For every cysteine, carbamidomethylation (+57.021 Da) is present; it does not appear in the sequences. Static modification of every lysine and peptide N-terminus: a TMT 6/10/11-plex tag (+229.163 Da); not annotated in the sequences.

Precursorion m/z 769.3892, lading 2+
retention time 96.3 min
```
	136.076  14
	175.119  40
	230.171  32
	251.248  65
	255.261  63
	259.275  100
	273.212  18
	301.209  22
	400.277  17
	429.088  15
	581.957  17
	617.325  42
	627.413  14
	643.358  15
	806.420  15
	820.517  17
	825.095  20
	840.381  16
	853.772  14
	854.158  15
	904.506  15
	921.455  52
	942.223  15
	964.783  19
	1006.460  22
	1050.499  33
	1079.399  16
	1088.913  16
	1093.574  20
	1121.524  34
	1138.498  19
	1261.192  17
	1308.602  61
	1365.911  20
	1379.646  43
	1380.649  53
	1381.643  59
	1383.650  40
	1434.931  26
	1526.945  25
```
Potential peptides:
1. AVNEYDEALER [99%]
Mods: only the fixed ones | Elemental formula: C63[13C]4H105N16[15N]O24 | Theoretical neutral mass: 1536.7623 Da | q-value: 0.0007 | Source protein: Tetratricopeptide repeat protein 30 (MGAL_10B014337, A0A8B6CPP5) | Organism: Mytilus galloprovincialis
Annotation: 136.076 -> immonium Y, 175.119 -> y1, 230.171 -> whole tag, 273.212 -> a1, 301.209 -> b1, 400.277 -> b2, 617.325 -> y5, 643.358 -> b4, 806.420 -> b5, 921.455 -> b6, 1006.460 -> y8-H2O, 1050.499 -> b7, 1121.524 -> b8, 1138.498 -> y9

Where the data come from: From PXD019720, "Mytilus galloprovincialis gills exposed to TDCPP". Sampled organism(s): Mytilus galloprovincialis. Sample details: run type: fraction series; material: gills; mixed conditions: control, solvent control (acetone) and TDCPP 10 µg/L at 7 and 28 days; extract: high pH reversed-phase peptide fraction; fraction: fraction 1. The digestion used trypsin. The mass spectrometer used for acquisition was LTQ Orbitrap Elite.